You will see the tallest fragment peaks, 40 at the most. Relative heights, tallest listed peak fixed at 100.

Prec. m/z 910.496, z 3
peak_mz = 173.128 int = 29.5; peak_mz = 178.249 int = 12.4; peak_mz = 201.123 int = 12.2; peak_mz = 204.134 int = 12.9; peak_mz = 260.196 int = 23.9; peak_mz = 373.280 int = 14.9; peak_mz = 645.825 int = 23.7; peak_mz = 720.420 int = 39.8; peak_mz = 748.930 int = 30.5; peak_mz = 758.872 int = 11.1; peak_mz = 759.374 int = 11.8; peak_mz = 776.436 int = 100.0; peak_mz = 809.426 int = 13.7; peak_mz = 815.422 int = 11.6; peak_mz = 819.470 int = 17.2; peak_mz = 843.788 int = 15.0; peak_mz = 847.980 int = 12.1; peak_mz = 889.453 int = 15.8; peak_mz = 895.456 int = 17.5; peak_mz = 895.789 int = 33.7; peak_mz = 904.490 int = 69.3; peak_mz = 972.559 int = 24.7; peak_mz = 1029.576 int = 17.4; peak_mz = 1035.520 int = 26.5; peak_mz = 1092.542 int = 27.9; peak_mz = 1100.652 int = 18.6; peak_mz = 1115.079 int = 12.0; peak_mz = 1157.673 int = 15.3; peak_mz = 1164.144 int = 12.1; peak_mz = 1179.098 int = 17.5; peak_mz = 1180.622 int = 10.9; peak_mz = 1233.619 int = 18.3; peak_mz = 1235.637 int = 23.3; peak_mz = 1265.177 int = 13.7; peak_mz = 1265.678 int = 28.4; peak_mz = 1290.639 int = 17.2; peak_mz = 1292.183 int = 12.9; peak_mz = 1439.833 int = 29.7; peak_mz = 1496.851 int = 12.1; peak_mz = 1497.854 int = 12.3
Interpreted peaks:
  260.196 y2+
  373.280 y3+
  972.559 y8+
  1100.652 y9+
  1439.833 y12+
  720.420 y12++
  819.470 y14++
  1164.144 y19++
  1265.177 y21++
  843.788 y21+++
  201.123 b2+
  809.426 b7+
  1092.542 b9+
  1290.639 b11+
  645.825 b11++
  758.872 b13++
  1179.098 b20++
  1235.637 b21++
  1292.183 b22++
  889.453 b8-NH3+
  173.128 a2+
  904.490 precursor-H2O+++
  759.374 b13++ isotope
  1265.678 y21++ isotope
Proposed peptide: SISDHRLPE(+57.02)PTPEIKEEVLEILK (speculative)
Observed mass: 2728.466 Da

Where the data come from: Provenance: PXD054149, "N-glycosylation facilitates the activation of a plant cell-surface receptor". This sample is of Arabidopsis thaliana origin. MIK2-HA immunopurified from 35S::MIK2-HA seedlings with anti-HA agarose, SDS-PAGE gel band in-gel trypsin digestion; nano-LC C18 60-min gradient, Orbitrap Fusion Lumos DDA with HCD-product-dependent EThcD for glycopeptides. Recorded for this sample: material: seedlings, MIK2-HA gel band; genotype: 35S::MIK2-HA overexpression; time: 2 weeks; medium: 1/2 MS plates; extract: anti-HA immunoprecipitation, in-gel trypsin digest. Cleaved with trypsin. MS2 spectra: HCD, acquired on Orbitrap Fusion Lumos.